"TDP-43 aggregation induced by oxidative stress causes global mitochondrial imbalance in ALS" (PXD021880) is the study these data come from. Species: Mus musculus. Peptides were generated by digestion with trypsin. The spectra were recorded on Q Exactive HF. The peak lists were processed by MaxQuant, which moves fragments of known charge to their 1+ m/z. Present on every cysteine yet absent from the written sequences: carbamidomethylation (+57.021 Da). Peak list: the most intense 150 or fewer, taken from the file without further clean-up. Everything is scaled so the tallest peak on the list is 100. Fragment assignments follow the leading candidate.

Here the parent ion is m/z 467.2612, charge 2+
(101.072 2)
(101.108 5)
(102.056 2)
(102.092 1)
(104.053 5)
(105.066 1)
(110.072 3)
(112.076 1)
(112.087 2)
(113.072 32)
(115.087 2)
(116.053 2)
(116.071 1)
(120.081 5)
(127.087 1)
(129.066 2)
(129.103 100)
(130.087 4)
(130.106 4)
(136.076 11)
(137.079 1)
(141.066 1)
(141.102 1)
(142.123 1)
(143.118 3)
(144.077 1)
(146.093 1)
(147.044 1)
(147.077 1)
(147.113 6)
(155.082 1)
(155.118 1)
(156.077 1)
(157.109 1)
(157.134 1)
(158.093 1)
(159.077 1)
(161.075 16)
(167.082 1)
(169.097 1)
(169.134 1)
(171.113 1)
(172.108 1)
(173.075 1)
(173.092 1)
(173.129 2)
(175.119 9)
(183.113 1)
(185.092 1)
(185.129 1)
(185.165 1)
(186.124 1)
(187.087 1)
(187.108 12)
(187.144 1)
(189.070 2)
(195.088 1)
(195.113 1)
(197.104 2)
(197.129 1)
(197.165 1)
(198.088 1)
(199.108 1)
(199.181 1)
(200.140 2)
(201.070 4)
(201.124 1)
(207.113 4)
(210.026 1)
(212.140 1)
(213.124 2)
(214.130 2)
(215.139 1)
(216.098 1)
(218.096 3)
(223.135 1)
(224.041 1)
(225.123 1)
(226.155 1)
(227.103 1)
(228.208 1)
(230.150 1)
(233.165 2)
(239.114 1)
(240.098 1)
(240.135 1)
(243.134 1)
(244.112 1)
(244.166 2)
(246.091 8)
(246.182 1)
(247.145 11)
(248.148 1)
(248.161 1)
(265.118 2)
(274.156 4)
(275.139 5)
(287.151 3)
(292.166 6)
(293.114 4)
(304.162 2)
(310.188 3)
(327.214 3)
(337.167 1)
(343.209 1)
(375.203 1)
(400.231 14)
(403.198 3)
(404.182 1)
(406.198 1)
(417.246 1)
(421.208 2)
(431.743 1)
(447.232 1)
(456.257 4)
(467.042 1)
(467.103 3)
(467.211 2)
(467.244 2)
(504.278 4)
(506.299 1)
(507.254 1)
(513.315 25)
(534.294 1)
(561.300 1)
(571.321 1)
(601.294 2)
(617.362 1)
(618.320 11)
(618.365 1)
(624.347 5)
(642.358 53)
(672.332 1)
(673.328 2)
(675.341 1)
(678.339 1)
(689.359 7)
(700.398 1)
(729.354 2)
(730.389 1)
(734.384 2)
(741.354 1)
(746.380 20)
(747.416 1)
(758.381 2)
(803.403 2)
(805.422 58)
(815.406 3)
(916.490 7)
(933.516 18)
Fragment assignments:
187.108 → y2
343.209 → y3
400.231 → y4
513.315 → y5
642.358 → y6
805.422 → y7
292.166 → b2
421.208 → b3
534.294 → b4
747.416 → b6
169.097 → y2-H2O
624.347 → y6-H2O
274.156 → b2-H2O
275.139 → b2-NH3
403.198 → b3-H2O
404.182 → b3-NH3
730.389 → b6-NH3
101.108 → a1
506.299 → a4
933.516 → precursor
327.214 → LGR internal
406.198 → YEL internal
456.257 → ELGR internal
102.056 → Imm-E
112.087 → Imm-R-NH3
136.076 → Imm-Y
137.079 → Imm-Y+i
Top candidate: KYELGRPA 0.99
Modifications: none
Precursor mass error: -0.1 ppm
Intensity explained: 38%
Protein: Small ribosomal subunit protein eS8 (Rps8, P62242)
Species: Mus musculus
Measured neutral mass: 932.508 Da
Termini: one end was not made by the enzyme